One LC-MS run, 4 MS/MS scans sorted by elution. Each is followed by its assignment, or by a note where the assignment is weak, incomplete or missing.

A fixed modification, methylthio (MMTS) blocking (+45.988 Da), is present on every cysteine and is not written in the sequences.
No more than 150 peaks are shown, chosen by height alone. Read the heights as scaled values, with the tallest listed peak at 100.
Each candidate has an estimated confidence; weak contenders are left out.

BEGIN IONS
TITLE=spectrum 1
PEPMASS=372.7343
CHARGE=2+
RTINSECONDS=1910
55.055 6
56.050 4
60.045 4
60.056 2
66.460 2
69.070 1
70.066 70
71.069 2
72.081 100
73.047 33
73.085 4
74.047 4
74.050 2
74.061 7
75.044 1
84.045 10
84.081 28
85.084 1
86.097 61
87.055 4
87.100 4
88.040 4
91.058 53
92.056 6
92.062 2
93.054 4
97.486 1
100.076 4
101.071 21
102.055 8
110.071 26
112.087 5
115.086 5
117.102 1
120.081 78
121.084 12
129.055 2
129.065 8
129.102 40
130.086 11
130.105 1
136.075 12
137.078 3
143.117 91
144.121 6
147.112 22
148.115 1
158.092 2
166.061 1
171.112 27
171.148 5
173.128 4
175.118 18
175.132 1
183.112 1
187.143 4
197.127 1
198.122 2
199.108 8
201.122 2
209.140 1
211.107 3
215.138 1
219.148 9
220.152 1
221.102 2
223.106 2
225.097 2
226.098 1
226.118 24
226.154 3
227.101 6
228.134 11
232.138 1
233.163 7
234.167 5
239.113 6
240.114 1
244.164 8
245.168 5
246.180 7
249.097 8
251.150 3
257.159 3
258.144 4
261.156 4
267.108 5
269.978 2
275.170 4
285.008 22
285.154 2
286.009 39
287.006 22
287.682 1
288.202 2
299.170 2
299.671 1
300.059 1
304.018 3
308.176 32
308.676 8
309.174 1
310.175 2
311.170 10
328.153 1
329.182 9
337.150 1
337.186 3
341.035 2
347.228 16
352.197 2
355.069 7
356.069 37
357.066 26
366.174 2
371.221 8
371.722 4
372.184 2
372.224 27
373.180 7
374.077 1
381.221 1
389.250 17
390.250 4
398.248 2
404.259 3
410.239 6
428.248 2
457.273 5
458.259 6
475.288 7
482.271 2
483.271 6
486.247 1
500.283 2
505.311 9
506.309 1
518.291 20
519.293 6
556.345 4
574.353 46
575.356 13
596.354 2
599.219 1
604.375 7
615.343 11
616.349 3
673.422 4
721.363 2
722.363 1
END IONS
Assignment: AVVQTVK
Match confidence: 95%
Competing matches: -
Bond coverage: 6 of 6
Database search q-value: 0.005
Precursor neutral mass: 743.454 Da
Annotated peaks: y1 = 147.112; y2 = 246.180; y3 = 347.228; y4 = 475.288; y5 = 574.353; y5 2+ = 287.682; y6 = 673.422; b2 = 171.112; y1-H2O = 129.102; y1-NH3 = 130.086; y4-H2O = 457.273; y4-NH3 = 458.259; y5-H2O = 556.345; a2 = 143.117; internal VQT-H2O = 311.170; internal VQT = 329.182; internal VVQT = 428.248; Imm-V = 72.081; Imm-T = 74.061; Imm-Q-NH3 = 84.045; Imm-K-NH3 = 84.081; Imm-Q = 101.071; Imm-V iso1 = 73.085; Imm-K-NH3 iso1 = 85.084; y1-H2O iso1 = 130.105; a2 iso1 = 144.121; y1 iso1 = 148.115; y5 iso1 = 575.356

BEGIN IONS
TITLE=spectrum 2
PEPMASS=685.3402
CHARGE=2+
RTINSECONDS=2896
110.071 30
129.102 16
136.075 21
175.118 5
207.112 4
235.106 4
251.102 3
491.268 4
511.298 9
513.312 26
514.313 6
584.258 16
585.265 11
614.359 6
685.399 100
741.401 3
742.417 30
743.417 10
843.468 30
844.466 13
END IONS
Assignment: no confident match
Precursor neutral mass: 1368.666 Da

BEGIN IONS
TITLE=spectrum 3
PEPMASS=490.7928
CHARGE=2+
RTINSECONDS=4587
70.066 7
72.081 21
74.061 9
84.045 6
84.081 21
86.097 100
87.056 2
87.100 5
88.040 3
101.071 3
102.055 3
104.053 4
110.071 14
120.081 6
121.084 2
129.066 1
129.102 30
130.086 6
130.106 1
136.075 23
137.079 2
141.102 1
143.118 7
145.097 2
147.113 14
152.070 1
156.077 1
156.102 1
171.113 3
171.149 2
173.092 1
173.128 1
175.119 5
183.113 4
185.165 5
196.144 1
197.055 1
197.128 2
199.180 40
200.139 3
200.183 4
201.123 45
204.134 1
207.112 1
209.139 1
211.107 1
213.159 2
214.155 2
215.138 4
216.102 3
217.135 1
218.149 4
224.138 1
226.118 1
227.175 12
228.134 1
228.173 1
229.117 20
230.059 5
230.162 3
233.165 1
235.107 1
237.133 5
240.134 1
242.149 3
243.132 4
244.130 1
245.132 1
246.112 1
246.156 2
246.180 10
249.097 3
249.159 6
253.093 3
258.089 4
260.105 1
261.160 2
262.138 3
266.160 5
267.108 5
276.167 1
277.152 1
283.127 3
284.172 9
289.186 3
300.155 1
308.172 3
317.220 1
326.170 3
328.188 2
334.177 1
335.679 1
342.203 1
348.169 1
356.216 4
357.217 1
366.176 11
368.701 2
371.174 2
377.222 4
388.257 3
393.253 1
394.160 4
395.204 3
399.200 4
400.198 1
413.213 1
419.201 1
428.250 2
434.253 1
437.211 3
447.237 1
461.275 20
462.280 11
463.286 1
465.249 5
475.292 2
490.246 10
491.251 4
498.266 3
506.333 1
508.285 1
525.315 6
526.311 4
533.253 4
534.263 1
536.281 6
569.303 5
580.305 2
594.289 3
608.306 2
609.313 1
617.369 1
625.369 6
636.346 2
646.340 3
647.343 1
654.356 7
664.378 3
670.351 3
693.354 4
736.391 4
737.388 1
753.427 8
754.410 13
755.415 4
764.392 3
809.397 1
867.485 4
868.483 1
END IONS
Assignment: LLEVLEHK
Match confidence: 99%
Competing matches: -
Bond coverage: 6 of 7
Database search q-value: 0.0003
Precursor neutral mass: 979.571 Da
Annotated peaks: y1 = 147.113; y2 = 284.172; y3 = 413.213; y5 = 625.369; y6 = 754.410; y7 = 867.485; y7 2+ = 434.253; b2 = 227.175; b3 = 356.216; y1-H2O = 129.102; y1-NH3 = 130.086; y2-H2O = 266.160; y3-H2O = 395.204; y4-H2O = 508.285; y6-H2O = 736.391; y6-H2O 2+ = 368.701; a2 = 199.180; internal LEV = 342.203; Imm-V = 72.081; Imm-E-H2O = 84.045; Imm-K-NH3 = 84.081; Imm-L/I = 86.097; Imm-E = 102.055; Imm-H = 110.071; Imm-L/I iso1 = 87.100; y1-H2O iso1 = 130.106; a2 iso1 = 200.183; b3 iso1 = 357.217; y6 iso1 = 755.415; y7 iso1 = 868.483

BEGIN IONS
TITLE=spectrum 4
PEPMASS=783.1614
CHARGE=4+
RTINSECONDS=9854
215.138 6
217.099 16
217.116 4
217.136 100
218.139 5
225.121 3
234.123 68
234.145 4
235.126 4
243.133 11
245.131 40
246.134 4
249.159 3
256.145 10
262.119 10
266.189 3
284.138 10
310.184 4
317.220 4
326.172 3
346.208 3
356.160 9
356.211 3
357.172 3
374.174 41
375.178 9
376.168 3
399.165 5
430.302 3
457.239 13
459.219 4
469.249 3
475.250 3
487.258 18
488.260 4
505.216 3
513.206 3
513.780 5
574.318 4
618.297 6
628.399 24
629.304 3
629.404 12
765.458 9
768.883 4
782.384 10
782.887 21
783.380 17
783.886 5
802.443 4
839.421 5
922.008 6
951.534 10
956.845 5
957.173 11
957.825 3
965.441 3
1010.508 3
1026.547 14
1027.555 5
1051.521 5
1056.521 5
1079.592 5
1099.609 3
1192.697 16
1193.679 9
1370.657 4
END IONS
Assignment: NFPWDNTGDKLSAAIGHILQWHPTLLGK
Match confidence: 90%
Competing matches: -
Bond coverage: 9 of 27
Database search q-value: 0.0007
Precursor neutral mass: 3128.616 Da
Annotated peaks: y3 = 317.220; y4 = 430.302; y6 = 628.399; y7 = 765.458; y8 = 951.534; y9 = 1079.592; y10 = 1192.697; y20 2+ = 1099.609; y26 3+ = 956.845; b2 = 262.119; a2 = 234.123; internal PWD = 399.165; internal PWDN = 513.206; a2 iso1 = 235.126; y6 iso1 = 629.404; y26 3+ iso1 = 957.173

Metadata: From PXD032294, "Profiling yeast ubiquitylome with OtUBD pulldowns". This one is from Saccharomyces cerevisiae. Digest: trypsin. What were the spectra measured on? Q Exactive.